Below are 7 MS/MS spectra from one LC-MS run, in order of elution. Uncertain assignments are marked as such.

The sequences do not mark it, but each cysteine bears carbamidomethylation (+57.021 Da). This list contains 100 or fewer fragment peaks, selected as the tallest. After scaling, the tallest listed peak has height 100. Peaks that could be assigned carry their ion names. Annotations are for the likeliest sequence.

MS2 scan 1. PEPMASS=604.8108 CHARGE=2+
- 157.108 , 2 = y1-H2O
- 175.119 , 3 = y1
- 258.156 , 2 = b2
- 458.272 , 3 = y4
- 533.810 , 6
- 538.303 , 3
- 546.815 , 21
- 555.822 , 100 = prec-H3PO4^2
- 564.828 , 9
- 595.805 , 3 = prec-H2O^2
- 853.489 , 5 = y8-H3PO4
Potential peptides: {"RTPS[Phospho]TKPSVR": "more likely than not", "RTPST[Phospho]KPSVR": "less likely"}

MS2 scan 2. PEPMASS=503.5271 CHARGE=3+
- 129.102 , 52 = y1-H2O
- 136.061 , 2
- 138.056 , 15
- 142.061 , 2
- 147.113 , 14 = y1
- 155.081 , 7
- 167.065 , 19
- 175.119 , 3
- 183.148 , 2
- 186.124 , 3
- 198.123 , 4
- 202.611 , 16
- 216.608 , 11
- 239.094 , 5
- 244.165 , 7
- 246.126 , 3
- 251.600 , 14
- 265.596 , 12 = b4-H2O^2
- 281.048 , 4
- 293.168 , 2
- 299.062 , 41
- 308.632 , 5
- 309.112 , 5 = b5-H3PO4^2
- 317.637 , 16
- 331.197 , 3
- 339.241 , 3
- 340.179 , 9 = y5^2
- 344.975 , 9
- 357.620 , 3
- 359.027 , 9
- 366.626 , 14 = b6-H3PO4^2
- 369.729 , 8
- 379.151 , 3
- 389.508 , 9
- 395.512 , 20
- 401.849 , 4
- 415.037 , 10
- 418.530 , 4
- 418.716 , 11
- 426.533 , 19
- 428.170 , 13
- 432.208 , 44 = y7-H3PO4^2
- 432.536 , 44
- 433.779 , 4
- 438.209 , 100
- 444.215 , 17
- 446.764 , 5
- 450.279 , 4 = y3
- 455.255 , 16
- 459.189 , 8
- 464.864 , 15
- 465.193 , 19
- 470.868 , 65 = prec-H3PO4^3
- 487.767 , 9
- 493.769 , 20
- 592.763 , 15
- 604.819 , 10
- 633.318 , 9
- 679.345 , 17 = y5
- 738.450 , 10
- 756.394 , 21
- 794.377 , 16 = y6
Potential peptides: {"S[Phospho]RSHS[Phospho]DNDRFK": "about even", "SRS[Phospho]HS[Phospho]DNDRFK": "less likely", "S[Phospho]RS[Phospho]HSDNDRFK": "less likely"}

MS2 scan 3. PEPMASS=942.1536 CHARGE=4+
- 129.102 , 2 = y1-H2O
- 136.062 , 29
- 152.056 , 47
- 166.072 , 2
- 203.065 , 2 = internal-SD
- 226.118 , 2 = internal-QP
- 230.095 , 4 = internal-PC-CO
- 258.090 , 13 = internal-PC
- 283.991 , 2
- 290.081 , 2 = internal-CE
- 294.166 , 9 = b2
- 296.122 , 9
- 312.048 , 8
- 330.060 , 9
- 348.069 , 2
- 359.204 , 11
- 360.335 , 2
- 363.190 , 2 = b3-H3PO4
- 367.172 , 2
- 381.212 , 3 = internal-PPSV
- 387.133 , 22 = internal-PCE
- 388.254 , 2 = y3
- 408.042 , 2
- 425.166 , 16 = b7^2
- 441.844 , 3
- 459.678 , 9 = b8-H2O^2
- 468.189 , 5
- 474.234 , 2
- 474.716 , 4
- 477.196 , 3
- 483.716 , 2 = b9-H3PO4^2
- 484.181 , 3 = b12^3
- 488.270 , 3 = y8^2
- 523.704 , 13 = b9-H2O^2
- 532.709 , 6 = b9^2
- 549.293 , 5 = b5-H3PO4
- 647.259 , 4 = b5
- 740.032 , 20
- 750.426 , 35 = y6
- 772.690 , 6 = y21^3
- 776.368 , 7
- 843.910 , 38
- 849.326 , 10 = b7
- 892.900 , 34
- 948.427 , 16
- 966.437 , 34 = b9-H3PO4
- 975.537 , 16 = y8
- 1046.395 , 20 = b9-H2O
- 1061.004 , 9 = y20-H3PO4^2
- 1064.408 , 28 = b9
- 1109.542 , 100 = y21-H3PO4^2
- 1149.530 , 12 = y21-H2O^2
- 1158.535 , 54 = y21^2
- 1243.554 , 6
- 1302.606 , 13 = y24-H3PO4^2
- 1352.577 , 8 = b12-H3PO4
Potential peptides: {"RHS[Phospho]SVSDSQPCEPPSVGTEYSQGAS[Phospho]PQPQHQLK": "about even", "RHSS[Phospho]VSDSQPCEPPSVGTEYSQGAS[Phospho]PQPQHQLK": "less likely", "RHS[Phospho]SVSDSQPCEPPSVGTEYS[Phospho]QGASPQPQHQLK": "less likely"}

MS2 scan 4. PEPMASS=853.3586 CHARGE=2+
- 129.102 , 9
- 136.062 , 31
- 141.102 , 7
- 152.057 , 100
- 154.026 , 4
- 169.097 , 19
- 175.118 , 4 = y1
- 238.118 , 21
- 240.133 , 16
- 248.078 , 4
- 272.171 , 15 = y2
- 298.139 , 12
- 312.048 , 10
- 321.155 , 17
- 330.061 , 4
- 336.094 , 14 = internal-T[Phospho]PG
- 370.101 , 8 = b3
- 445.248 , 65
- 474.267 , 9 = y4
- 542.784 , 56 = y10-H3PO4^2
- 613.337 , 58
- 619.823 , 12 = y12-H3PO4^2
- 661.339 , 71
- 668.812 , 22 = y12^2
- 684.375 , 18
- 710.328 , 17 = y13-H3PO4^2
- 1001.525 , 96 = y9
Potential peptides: {"STT[Phospho]PGT[Phospho]PSTIETTPR": "highly likely", "S[Phospho]TTPGT[Phospho]PSTIETTPR": "less likely"}

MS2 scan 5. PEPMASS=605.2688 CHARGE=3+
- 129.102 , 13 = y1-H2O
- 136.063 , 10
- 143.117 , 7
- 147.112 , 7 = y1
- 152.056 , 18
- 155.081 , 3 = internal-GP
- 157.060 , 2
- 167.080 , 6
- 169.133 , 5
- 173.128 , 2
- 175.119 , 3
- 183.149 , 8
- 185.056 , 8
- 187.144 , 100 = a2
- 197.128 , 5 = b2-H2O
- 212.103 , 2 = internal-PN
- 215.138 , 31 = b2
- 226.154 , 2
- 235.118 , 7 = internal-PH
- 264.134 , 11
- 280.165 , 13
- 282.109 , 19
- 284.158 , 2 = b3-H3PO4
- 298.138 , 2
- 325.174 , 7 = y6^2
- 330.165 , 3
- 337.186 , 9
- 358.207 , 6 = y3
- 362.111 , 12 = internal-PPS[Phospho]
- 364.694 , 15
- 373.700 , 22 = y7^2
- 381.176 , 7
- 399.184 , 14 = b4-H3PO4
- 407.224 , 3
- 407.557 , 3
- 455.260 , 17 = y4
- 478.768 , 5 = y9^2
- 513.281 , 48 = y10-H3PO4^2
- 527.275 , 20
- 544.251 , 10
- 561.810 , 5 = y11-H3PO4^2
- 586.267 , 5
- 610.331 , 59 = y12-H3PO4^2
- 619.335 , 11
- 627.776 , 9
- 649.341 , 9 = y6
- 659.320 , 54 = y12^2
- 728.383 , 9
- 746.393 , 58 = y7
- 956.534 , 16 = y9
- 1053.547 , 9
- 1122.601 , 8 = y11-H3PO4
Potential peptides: {"TLS[Phospho]DPPS[Phospho]PLPHGPPNK": "more likely than not", "T[Phospho]LSDPPS[Phospho]PLPHGPPNK": "less likely"}

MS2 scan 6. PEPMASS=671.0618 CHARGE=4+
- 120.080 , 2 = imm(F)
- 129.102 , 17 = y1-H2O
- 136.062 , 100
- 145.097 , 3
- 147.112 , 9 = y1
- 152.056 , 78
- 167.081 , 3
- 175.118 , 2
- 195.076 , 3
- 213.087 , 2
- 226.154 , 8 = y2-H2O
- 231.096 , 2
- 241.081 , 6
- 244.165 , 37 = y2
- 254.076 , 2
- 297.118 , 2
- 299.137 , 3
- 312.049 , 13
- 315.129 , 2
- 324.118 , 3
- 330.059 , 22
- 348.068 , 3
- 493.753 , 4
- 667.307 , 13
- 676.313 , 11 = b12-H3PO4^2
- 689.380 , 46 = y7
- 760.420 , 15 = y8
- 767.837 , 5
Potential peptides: {"KSFSKEELMS[Phospho]SDLEETAGSTSIPK": "less likely", "KS[Phospho]FSKEELMSSDLEETAGSTSIPK": "less likely", "KSFS[Phospho]KEELMSSDLEETAGSTSIPK": "less likely", "KSFSKEELMSS[Phospho]DLEETAGSTSIPK": "less likely"}

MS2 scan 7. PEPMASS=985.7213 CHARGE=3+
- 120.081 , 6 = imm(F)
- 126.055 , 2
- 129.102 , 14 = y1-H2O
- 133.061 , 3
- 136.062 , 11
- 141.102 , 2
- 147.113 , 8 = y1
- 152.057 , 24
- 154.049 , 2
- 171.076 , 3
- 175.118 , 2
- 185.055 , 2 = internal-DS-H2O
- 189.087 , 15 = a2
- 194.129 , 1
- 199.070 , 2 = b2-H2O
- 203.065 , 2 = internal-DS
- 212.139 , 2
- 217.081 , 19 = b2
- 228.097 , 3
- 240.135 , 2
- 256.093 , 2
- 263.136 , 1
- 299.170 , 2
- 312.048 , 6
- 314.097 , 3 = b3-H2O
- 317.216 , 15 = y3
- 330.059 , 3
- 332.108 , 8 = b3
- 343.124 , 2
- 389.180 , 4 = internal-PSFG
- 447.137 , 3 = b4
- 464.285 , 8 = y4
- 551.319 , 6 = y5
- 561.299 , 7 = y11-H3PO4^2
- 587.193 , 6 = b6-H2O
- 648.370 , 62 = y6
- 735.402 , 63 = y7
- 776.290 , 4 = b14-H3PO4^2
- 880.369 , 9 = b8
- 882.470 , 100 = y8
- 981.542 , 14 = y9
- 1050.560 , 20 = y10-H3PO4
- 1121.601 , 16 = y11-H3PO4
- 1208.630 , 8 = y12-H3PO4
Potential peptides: {"SEDDSAKFDS[Phospho]NEEDSAS[Phospho]VFSPSFGLK": "more likely than not", "SEDDS[Phospho]AKFDSNEEDSAS[Phospho]VFSPSFGLK": "less likely"}

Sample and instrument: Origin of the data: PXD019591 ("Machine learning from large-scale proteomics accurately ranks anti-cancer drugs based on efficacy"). Origin (species): Homo sapiens. Recorded for this sample: material: cancer cell line. Proteins were proteolysed with trypsin. Instrument = Q Exactive Plus.